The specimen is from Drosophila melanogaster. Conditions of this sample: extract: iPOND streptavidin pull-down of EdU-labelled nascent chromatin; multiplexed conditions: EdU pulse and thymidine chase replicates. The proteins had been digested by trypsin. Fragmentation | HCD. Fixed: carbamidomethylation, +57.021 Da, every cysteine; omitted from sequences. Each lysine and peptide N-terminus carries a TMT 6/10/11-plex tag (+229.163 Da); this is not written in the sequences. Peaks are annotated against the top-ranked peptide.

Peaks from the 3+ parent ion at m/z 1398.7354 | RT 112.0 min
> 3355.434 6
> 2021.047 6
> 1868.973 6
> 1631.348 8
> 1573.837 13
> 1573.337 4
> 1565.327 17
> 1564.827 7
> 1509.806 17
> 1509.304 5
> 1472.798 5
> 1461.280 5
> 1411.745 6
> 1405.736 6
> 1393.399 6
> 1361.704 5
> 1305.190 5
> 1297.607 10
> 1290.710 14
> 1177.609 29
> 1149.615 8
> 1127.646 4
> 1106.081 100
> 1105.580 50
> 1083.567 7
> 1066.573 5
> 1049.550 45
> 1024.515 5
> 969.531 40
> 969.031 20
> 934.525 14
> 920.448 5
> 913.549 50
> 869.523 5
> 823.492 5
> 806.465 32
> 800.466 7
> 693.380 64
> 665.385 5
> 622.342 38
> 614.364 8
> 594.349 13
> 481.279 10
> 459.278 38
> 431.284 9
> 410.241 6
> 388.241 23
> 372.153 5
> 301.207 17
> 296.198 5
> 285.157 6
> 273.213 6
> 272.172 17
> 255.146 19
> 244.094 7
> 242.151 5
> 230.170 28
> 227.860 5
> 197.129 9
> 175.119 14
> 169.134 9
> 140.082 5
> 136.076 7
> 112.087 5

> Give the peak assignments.
175.12 -> y1 | 272.17 -> y2 | 614.36 -> y6 | 800.47 -> y8 | 913.55 -> y9 | 1127.65 -> y11 | 1290.71 -> y12 | 1405.74 -> y13 | 969.03 -> y17²⁺ | 1105.58 -> y20²⁺ | 1361.70 -> y25²⁺ | 1509.30 -> y28²⁺ | 1573.34 -> y29²⁺ | 301.21 -> b1 | 388.24 -> b2 | 459.28 -> b3 | 622.34 -> b4 | 693.38 -> b5 | 806.47 -> b6 | 934.53 -> b7 | 1049.55 -> b8 | 1177.61 -> b9 | 1472.80 -> b12 | 255.15 -> y2-NH3 | 1564.83 -> y29-NH3²⁺ | 273.21 -> a1 | 431.28 -> a3 | 594.35 -> a4 | 665.39 -> a5 | 1149.62 -> a9 | 169.13 -> int. PV-CO | 197.13 -> int. PV | 242.15 -> int. LQ | 244.09 -> int. QD | 285.16 -> int. VNA | 296.20 -> int. PVV | 372.15 -> int. QDQ | 410.24 -> int. PVVN | 481.28 -> int. PVVNA | 112.09 -> Imm-R-NH3 | 136.08 -> Imm-Y | 230.17 -> intact tag | 969.53 -> y17²⁺+i | 1106.08 -> y20²⁺+i | 1509.81 -> y28²⁺+i | 1565.33 -> y29-NH3²⁺+i | 1573.84 -> y29²⁺+i

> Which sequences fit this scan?
#1 ASAYALQDQPVVNAVIDGTDIVYRDYVDISVAVATPR | very high

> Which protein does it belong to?
Dihydrolipoyllysine-residue succinyltransferase component of 2-oxoglutarate dehydrogenase complex, mitochondrial (Dlst, Q9VGQ1), residues 304 to 340.

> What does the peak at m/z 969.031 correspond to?
Ion y17²⁺ is the peak at m/z 969.031: the last 17 residues (IVYRDYVDISVAVATPR), charge 2+.

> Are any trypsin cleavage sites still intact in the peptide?
1; cleavage was missed after R24.

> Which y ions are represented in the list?
y1, y2, y6, y8, y9, y11, y12, y13, y17, y20, y25, y28 and y29.